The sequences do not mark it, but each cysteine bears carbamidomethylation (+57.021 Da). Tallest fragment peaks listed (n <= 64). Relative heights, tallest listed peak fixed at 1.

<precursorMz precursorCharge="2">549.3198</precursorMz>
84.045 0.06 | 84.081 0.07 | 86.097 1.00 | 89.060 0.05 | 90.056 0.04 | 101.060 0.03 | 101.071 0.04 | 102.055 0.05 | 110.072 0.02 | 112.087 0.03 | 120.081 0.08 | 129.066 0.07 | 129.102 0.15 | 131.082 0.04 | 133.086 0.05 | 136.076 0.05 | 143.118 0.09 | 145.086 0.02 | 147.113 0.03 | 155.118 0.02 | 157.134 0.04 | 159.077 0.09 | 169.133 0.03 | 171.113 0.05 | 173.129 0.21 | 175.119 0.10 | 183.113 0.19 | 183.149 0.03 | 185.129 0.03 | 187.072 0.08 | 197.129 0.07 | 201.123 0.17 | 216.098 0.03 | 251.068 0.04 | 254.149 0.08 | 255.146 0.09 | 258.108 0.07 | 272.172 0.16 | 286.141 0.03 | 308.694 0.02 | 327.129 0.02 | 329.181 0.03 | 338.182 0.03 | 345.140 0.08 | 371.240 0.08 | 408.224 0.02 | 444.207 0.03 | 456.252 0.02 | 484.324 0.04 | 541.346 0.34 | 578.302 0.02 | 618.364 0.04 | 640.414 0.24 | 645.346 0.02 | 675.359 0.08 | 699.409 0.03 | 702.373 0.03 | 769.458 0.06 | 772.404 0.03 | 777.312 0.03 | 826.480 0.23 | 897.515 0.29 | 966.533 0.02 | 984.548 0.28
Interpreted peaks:
ion	m/z
E-H2O immonium	84.045
L/I immonium	86.097
internal AG-CO	101.071
E immonium	102.055
R-NH3 immonium	112.087
internal AG	129.066
internal SA-CO	131.082
internal GL-CO	143.118
internal SA	159.077
internal VP-CO	169.133
internal GL	171.113
a2	173.129
y1	175.119
b2-H2O	183.113
internal GE	187.072
internal VP	197.129
b2	201.123
internal SAG	216.098
b3-H2O	254.149
y2-NH3	255.146
internal AGE	258.108
y2	272.172
internal GEV	286.141
b4	329.181
internal SAGE	345.140
y3	371.240
y4	484.324
y5	541.346
y6	640.414
y7	769.458
y9	897.515
y10-H2O	966.533
y10	984.548
Best candidate: ISAGEVGLVPR 99%
Modifications: none | Monoisotopic mass: 1096.6241 Da | Mass error: +0.9 ppm | Matched intensity: 75% | Backbone bonds with an ion: 9 of 10 | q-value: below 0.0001 | Species: Myxococcus xanthus | Neutral mass: 1096.625 Da | Order not shown by the fragments: A3-G4

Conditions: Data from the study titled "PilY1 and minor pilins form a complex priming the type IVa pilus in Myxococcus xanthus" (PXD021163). Source species: Myxococcus xanthus DK 1622. Sample details: strain: DK1622 derivative. Cleaved with trypsin. The experiment used Q Exactive as its mass spectrometer.